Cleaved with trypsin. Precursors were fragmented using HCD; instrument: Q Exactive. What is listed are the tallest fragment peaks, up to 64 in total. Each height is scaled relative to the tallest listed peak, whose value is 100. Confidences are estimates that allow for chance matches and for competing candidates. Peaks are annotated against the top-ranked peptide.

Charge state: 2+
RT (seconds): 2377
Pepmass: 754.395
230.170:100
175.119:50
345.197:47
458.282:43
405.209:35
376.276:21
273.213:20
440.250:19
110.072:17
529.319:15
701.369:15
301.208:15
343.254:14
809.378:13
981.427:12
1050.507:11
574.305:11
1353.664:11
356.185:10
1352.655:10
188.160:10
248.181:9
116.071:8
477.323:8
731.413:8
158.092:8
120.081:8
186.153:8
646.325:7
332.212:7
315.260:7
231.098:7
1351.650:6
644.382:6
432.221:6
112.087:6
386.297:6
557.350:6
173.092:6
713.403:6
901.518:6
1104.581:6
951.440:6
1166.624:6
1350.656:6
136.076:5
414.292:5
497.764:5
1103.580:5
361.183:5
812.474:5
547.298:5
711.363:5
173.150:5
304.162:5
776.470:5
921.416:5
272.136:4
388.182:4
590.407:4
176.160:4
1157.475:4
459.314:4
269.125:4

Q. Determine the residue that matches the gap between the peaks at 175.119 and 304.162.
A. Difference 129.043, in line with glutamate (E) (residue mass 129.043).

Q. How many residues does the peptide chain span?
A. It contains 12 residues.

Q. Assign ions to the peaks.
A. imm R-NH3 (112.087), y1-NH3 (158.092), y1 (175.119), cleaved tag (230.170), y2 (304.162), a1 (315.260), b1 (343.254), y3-NH3 (388.182), y3 (405.209), b2 (458.282), b3 (557.350), b4 (644.382), b5-H2O (713.403), b5 (731.413), b6-H2O (812.474), b7 (901.518), y9 (951.440), y10 (1050.507), b9 (1103.580), b9 M+1 (1104.581)

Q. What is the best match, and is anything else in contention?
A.
#1 [TMT6plex]-LDVSSVASDTER (99%)